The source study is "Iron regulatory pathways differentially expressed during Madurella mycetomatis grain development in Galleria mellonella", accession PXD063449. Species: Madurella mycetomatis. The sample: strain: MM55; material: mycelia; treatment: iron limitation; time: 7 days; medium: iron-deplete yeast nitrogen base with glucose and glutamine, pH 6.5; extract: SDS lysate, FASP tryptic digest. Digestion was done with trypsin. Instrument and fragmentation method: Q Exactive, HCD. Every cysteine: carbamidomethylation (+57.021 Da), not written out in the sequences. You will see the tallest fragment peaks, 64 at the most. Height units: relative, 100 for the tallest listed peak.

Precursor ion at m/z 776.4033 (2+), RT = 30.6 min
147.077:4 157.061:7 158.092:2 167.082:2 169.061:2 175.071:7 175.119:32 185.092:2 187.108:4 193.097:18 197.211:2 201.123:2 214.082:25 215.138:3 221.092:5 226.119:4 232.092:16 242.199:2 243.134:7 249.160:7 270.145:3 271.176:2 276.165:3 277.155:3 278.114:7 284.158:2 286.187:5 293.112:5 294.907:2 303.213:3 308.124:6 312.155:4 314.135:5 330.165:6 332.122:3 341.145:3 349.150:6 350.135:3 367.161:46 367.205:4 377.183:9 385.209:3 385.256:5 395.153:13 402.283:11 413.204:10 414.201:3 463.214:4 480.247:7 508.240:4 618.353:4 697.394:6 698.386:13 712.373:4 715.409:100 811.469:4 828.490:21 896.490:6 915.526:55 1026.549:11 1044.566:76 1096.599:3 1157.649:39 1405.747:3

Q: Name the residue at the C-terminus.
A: Arginine, written R.

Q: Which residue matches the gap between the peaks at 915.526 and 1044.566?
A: A gap of 129.040 fits glutamate (E), residue mass 129.043.

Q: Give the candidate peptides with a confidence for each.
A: SSGYIESLPSEVKR
Confidence in the match: 99%
Next best: none found

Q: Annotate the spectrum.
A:
y6: 715.409
y9: 1044.566
y8: 915.526
a4: 367.161
y10: 1157.649
y1: 175.119
b3-H2O: 214.082
y7: 828.490
int GY-CO: 193.097
b3: 232.092
b4: 395.153
y6-NH3: 698.386
y3: 402.283
y9-H2O: 1026.549
int PSEV: 413.204
b2-H2O: 157.061
b2: 175.071
int IE: 243.134
int YI-CO: 249.160
a5: 480.247
int IES: 330.165
y6-H2O: 697.394
int SGY: 308.124
y2-NH3: 286.187
int GY: 221.092
int PSE: 314.135
y3-NH3: 385.256
y5: 618.353
y7-NH3: 811.469
b5: 508.240
a2: 147.077
int IES-H2O: 312.155
int IE-CO: 215.138
int YI: 277.155
y2: 303.213
int SLPS: 385.209
int SL: 201.123
y1-NH3: 158.092
int PS: 185.092
int PS-H2O: 167.082